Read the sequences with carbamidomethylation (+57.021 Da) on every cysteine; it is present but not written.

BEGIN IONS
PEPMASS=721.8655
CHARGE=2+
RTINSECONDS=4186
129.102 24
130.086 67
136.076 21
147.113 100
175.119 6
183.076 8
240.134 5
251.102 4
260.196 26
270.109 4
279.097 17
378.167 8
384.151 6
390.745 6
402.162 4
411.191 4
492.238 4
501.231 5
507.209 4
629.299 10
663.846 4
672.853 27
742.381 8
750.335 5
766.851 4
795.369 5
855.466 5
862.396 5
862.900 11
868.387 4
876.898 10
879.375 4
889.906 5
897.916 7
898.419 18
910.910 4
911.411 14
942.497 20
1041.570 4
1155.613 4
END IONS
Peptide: (ac)-SASNVSLLHETSR [0.99]
Modified residues: acetylation on the N-terminus | Share of listed intensity explained: 18% | Cleavages seen: 8 of 12 | Source protein: Mitochondrial 2-oxodicarboxylate carrier (Slc25a21, Q8BZ09) | Position in protein: 2-14 | Observed mass: 1441.716 Da
Annotated peaks: 175.119 (y(1)), 183.076 (b(2)-H2O), 270.109 (b(3)-H2O), 384.151 (b(4)-H2O), 402.162 (b(4)), 492.238 (y(4)), 501.231 (b(5)), 629.299 (y(5)), 742.381 (y(6)), 855.466 (y(7)), 942.497 (y(8)), 1041.570 (y(9)), 1155.613 (y(10))

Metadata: The biological source of the sample is Mus musculus. The sample: genotype: wild type; material: kidney; extract: integral membrane fraction (carbonate-extracted); time: adult. The digest was prepared with trypsin.